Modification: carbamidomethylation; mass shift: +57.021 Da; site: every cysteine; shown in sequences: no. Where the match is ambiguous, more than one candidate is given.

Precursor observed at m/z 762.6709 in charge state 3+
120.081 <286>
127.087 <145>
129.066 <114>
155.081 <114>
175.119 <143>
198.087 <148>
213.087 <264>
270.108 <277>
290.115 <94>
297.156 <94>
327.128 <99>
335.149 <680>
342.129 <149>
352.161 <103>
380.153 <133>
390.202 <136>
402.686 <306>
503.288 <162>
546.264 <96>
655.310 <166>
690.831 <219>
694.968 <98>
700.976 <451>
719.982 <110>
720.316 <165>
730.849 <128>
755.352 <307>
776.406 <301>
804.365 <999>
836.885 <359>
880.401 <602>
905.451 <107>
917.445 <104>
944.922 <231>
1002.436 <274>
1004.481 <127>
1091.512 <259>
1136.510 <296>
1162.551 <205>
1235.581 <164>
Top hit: AGGPDESYEAFASSLPEKDCR
Match probability: 0.99
Chemical formula: C96H144N26O37S
Calculated mass: 2284.9906 Da
Precursor mass error: +0.1 ppm
Share of listed intensity explained: 80%
Bond coverage: 16 of 20
Observed mass: 2284.991 Da
Residues whose order the peaks leave open: A1-G2, P16-D19
Annotated peaks:
120.081 <286> Imm-F
127.087 <145> int. GP-28
129.066 <114> b2
155.081 <114> int. GP
175.119 <143> y1
198.087 <148> unassigned
213.087 <264> int. PD
270.108 <277> int. GPD
290.115 <94> unassigned
297.156 <94> unassigned
327.128 <99> int. GGPD
335.149 <680> y2
342.129 <149> int. PDE
352.161 <103> unassigned
380.153 <133> b5-18
390.202 <136> unassigned
402.686 <306> y6^2
503.288 <162> unassigned
546.264 <96> y9^2
655.310 <166> y11^2
690.831 <219> y12^2
694.968 <98> unassigned
700.976 <451> y18^3
719.982 <110> y19^3
720.316 <165> y19^3 iso1
730.849 <128> unassigned
755.352 <307> y13^2
776.406 <301> unassigned
804.365 <999> y6
836.885 <359> y14^2
880.401 <602> y15^2
905.451 <107> unassigned
917.445 <104> y7
944.922 <231> y16^2
1002.436 <274> y17^2
1004.481 <127> y8
1091.512 <259> y9
1136.510 <296> unassigned
1162.551 <205> y10
1235.581 <164> unassigned

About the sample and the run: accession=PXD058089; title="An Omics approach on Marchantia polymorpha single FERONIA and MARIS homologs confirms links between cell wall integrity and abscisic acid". Sampled organism(s): Marchantia polymorpha. Experimental condition: run type: fraction series; material: thallus with rhizoids; pooled conditions: Tak-1, Tak-2, Mpfer-1, Mpmri-1; extract: strong cation exchange fractionation; fraction: SCX fraction 7. enzyme=trypsin. Which instrument and fragmentation? Q Exactive Plus and HCD.